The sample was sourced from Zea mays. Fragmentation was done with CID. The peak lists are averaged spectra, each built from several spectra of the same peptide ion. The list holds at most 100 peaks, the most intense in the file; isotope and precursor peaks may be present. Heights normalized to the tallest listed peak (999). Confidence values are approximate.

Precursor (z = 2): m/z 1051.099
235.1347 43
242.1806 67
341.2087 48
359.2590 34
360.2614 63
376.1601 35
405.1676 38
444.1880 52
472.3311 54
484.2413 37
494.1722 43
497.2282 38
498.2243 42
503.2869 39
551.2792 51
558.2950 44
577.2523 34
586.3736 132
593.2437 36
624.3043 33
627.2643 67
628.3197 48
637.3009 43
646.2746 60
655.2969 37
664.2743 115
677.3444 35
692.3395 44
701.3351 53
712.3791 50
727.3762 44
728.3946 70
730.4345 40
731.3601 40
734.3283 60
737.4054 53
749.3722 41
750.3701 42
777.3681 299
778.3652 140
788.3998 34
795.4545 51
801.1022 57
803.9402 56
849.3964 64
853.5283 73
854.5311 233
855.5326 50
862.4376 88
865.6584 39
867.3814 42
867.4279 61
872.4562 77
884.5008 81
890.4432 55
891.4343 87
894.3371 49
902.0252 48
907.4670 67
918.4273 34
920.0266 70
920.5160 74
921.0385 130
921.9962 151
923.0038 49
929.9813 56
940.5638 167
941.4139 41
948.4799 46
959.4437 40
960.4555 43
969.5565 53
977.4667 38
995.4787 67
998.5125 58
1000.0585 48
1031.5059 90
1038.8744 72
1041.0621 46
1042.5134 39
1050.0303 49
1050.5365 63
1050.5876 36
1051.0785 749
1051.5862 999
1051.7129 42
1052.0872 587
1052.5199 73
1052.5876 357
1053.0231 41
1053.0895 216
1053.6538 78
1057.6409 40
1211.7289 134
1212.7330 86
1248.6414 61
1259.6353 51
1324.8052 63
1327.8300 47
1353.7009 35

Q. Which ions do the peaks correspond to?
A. y3 (359.2590) | y4 (472.3311) | y5 (586.3736) | y8 (853.5283) | y9 (940.5638) | y10 (1053.6538) | y12 (1211.7289) | y13 (1324.8052) | y18++ (884.5008) | y19++ (920.0266) | y20++ (969.5565) | b6 (593.2437) | b7 (664.2743) | b8 (777.3681) | b9 (890.4432) | b10 (977.4667) | b13 (1248.6414) | y2-H2O (242.1806) | b7-H2O (646.2746) | b9-H2O (872.4562) | b10-H2O (959.4437) | b10-NH3 (960.4555) | b11-NH3 (1031.5059) | a2 (235.1347) | a8 (749.3722) | parent++ (1051.0785) | b8 13C (778.3652) | y19++ 13C (920.5160) | parent++ 13C (1051.5862) | parent++ 13C2 (1052.0872) | parent++ 13C3 (1052.5876) | y12 13C (1212.7330)

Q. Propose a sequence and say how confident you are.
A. YVAGN(deam)SALISALSPVANLVLK
Estimated probability: 0.99
Lower-ranked matches: none found

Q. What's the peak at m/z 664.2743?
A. The ion b7 gives the peak at m/z 664.2743; it corresponds to the first 7 residues (YVAGNSA), charge 1+.

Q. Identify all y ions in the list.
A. y3, y4, y5, y8, y9, y10, y12, y13, y18, y19 and y20.

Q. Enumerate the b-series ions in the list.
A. b6, b7, b8, b9, b10 and b13.